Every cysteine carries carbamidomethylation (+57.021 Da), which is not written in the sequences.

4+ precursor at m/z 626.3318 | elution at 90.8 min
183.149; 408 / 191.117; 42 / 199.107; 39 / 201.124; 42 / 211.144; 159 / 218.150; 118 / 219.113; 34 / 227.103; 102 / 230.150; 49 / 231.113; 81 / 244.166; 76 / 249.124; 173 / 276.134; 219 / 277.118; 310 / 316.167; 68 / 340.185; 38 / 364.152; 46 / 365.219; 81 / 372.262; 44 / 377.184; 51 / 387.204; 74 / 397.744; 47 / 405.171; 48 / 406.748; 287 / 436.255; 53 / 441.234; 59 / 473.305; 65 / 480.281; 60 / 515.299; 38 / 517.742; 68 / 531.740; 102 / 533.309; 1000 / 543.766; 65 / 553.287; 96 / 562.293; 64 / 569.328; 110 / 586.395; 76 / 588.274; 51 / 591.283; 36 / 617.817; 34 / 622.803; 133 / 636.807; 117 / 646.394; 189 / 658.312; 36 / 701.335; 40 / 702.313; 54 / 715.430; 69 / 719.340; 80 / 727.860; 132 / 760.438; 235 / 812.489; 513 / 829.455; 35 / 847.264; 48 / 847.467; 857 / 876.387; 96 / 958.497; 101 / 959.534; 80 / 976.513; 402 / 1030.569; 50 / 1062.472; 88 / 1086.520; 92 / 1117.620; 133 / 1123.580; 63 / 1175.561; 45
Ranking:
- PLPSPHAEQEWISAFPEITKPK (0.99)
Molecular formula: C117H176N28O33
Backbone bonds with an ion: 11 of 21
Source protein: Vitellogenin (RvY_01073-1, A0A1D1UL42)
Residues: 25-46
Explained peaks:
a2 183.149
b2 211.144
y2 244.166
int(AFP) 316.167
int(PEI) 340.185
y3 372.262
int(WIS) 387.204
y7-H2O++ 397.744
y7++ 406.748
int(PEIT) 441.234
y4 473.305
y8++ 480.281
b10++ 543.766
int(PEITK) 569.328
y5 586.395
b11++ 636.807
y6 715.430
b13-H2O++ 727.860
y7 812.489
b10 1086.520
y10 1117.620

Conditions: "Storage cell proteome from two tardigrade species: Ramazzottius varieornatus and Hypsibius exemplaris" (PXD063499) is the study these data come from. Species listed for the study: Ramazzottius varieornatus and Hypsibius exemplaris. The sample: material: storage cells; treatment: starved 48 h. The digesting enzyme was trypsin. The fragmentation method was HCD, and the measurements were made on Orbitrap Exploris 480.